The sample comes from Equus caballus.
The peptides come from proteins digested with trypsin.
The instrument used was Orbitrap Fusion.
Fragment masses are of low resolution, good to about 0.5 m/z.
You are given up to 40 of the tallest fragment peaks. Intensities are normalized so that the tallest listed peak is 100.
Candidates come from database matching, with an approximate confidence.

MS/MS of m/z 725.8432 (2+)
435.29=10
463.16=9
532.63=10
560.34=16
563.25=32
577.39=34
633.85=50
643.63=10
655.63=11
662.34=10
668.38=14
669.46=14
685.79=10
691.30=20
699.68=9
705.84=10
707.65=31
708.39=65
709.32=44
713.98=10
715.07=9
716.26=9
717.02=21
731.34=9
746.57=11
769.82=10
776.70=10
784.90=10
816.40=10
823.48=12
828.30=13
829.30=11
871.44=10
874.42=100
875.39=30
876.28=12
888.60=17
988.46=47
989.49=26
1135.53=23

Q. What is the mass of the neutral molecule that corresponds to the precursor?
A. 1449.672 Da, obtained as 2 × (m/z − 1.00728).

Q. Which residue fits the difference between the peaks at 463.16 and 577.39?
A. The gap equals 114.23 and corresponds to asparagine (N), which has a residue mass of 114.04.

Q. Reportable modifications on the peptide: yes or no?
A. No, nothing to report.

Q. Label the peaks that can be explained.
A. 435.29 [a4] | 463.16 [b4] | 560.34 [b5-17] | 563.25 [y4] | 577.39 [b5] | 633.85 [y10(2+)] | 662.34 [y5] | 669.46 [y11(2+)] | 717.02 [precursor-18(2+)] | 871.44 [b8-17] | 874.42 [y7] | 875.39 [y7+i] | 988.46 [y8] | 989.49 [y8+i] | 1135.53 [y9]

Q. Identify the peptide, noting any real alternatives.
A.
  LAMFNPDVSWDR [99%]

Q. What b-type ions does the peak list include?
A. b4 and b5.

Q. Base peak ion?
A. The peak at m/z 874.42 is the ion y7, which here means the last 7 residues (PDVSWDR), charge 1+.